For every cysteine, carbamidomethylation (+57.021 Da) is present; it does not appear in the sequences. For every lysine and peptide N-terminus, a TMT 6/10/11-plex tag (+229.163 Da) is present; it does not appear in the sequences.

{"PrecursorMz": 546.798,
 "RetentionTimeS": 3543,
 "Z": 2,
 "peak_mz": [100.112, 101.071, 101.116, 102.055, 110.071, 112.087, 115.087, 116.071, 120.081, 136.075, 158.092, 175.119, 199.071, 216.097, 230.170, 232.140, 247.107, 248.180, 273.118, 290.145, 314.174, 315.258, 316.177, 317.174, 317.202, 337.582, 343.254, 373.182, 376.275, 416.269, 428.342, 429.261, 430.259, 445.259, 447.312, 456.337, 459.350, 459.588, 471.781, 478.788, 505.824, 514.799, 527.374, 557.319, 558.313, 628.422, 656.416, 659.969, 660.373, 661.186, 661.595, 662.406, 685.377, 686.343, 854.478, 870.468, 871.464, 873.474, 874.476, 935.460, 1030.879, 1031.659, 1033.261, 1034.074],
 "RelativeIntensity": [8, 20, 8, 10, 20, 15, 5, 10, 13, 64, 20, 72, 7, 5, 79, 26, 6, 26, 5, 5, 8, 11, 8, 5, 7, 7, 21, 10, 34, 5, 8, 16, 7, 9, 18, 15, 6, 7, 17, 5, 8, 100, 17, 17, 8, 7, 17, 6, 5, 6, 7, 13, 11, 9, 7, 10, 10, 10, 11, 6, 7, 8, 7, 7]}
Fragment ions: 175.119 -> y1, 290.145 -> y2, 343.254 -> b1, 456.337 -> b2, 527.374 -> b3, 656.416 -> b4, 158.092 -> y1-17, 273.118 -> y2-17, 373.182 -> y3-64, 686.343 -> y6-64, 854.478 -> b6-64, 315.258 -> a1, 428.342 -> a2, 628.422 -> a4, 514.799 -> parent-64(2+), 102.055 -> imm. E, 112.087 -> imm. R-17, 230.170 -> whole tag
Potential peptides: {"LIAEM(ox)DR": 0.99}
Calculated mass: 1091.5848 Da | Intensity explained: 45% | Bonds covered: 6 of 6 | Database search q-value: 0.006 | Protein: Golgb1 protein (Golgb1, B2RWW2) | Species: Mus musculus | Precursor neutral mass: 1091.581 Da

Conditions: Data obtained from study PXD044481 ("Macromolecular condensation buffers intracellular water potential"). The sample under study is from Mus musculus. The sample was digested using trypsin. Setup: Q Exactive, HCD.